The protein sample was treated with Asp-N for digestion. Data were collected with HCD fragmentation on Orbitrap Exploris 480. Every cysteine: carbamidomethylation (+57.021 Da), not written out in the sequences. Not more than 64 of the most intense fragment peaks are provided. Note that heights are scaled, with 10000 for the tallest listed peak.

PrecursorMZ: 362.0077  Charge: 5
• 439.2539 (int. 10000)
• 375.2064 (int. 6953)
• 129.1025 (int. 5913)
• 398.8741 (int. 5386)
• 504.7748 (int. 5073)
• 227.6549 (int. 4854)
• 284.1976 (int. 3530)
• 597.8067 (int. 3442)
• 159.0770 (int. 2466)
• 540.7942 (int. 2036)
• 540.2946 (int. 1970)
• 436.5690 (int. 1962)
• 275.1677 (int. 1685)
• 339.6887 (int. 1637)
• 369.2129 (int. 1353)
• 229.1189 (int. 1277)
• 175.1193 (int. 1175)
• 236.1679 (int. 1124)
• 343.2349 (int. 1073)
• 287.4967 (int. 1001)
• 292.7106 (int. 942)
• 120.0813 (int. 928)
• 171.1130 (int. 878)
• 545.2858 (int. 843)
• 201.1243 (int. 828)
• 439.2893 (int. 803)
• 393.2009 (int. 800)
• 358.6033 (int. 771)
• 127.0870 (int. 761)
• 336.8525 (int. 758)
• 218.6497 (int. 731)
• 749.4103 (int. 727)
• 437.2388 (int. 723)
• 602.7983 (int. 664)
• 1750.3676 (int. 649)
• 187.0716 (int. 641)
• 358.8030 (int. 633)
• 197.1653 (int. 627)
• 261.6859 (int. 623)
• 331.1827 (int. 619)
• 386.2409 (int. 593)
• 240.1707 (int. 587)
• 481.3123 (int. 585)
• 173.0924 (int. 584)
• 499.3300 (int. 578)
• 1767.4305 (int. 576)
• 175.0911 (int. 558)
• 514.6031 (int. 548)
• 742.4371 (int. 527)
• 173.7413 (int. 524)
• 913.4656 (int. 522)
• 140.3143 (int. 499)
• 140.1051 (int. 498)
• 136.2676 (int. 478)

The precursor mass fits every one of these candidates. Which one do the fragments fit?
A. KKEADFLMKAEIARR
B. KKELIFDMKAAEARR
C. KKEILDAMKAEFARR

Answer: C
Matching the b and y ions to the spectrum gives 3 for A, 7 for B and 15 for C.

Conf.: confident
Fragment matches: 120.0813 immonium F; 129.1025 b2 2+; 159.0770 internal-DA-CO; 175.1193 y1; 187.0716 internal-DA; 201.1243 internal-LD-CO; 229.1189 internal-LD; 240.1707 b2-NH3; 275.1677 y4 2+; 331.1827 internal-AMK; 336.8525 y8 3+; 339.6887 y5 2+; 358.6033 parent-NH3 5+; 358.8030 parent-NH3 5+ M+1; 369.2129 b3-NH3; 375.2064 y6 2+; 386.2409 b3; 398.8741 y10 3+; 436.5690 y11 3+; 439.2539 y7 2+; 481.3123 b4-H2O; 499.3300 b4; 504.7748 y8 2+; 540.2946 y9 2+; 540.7942 y9 2+ M+1; 597.8067 y10 2+; 749.4103 y6